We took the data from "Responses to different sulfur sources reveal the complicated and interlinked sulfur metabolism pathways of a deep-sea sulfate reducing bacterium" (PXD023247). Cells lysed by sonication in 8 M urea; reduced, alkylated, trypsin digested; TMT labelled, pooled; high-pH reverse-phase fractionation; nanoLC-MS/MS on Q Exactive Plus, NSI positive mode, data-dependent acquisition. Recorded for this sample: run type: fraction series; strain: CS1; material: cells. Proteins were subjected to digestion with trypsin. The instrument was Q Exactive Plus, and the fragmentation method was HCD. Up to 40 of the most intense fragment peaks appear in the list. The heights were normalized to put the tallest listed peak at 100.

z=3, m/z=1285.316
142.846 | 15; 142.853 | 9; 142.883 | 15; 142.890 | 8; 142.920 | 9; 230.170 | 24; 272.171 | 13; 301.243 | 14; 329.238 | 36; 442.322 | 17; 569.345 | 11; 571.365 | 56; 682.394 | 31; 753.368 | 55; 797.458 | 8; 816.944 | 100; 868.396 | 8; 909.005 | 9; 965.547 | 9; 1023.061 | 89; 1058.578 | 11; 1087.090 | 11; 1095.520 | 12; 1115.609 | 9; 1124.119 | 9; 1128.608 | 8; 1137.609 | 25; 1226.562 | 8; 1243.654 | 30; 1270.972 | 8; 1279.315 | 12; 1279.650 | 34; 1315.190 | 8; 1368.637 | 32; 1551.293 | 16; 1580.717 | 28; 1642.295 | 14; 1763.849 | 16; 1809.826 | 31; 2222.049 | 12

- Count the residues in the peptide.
  It contains 35 residues.

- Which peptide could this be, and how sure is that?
  [TMT6plex]-VLEPEALRPEPGDIALDAGTPDAAMGAVDYFGNPR
Probability: 99%

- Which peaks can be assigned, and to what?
  y_2	272.171
y_6	753.368
y_7	868.396
y_10	1095.520
y_11	1226.562
y_13	1368.637
y_15	1580.717
y_18	1809.826
y_22	2222.049
y_32 2+	1642.295
b_1	329.238
b_2	442.322
b_3	571.365
b_5	797.458
b_8 2+	569.345
b_10 2+	682.394
b_13 2+	816.944
b_15 2+	909.005
b_16 2+	965.547
b_17 2+	1023.061
b_18 2+	1058.578
b_19 2+	1087.090
b_20 2+	1137.609
b_22 2+	1243.654
b_29 2+	1551.293
b_20-H2O 2+	1128.608
a_1	301.243
precursor-H2O 3+	1279.315
precursor-NH3 3+	1279.650
tag ion	230.170